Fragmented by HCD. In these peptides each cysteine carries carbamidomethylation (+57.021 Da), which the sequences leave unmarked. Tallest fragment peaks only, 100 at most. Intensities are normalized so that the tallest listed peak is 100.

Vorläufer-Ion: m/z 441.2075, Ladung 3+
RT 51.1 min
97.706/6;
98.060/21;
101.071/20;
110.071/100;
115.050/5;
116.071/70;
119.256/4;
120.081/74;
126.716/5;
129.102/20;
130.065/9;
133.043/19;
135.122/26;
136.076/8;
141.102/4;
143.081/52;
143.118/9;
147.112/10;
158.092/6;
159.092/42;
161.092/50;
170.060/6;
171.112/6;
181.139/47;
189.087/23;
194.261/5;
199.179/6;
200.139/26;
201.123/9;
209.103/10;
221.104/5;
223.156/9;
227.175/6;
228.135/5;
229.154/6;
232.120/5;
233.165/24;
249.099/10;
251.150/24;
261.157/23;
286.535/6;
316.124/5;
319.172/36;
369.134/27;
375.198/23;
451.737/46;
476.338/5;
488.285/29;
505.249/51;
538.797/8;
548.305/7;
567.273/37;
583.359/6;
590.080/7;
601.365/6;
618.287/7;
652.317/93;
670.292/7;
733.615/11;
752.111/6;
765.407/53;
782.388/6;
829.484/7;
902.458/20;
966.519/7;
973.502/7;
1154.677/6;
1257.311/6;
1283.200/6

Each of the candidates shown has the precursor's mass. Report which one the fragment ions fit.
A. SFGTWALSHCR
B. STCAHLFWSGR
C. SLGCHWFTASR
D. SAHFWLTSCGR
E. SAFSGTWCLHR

The answer is STCAHLFWSGR, option B. The number of matched b and y ions is 0 for A, 10 for B, 1 for C, 0 for D and 0 for E.

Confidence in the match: secure
Matched peaks: 319.172 y3, 505.249 y4, 652.317 y5, 765.407 y6, 902.458 y7, 451.737 y7^2, 973.502 y8, 567.273 y9^2, 189.087 b2, 670.292 b6, 158.092 y1-NH3, 161.092 a2, 209.103 AH internal, 223.156 HL-CO internal, 251.150 HL internal, 369.134 CAH internal, 110.071 imm(H), 120.081 imm(F), 133.043 imm(C(cam)), 159.092 imm(W)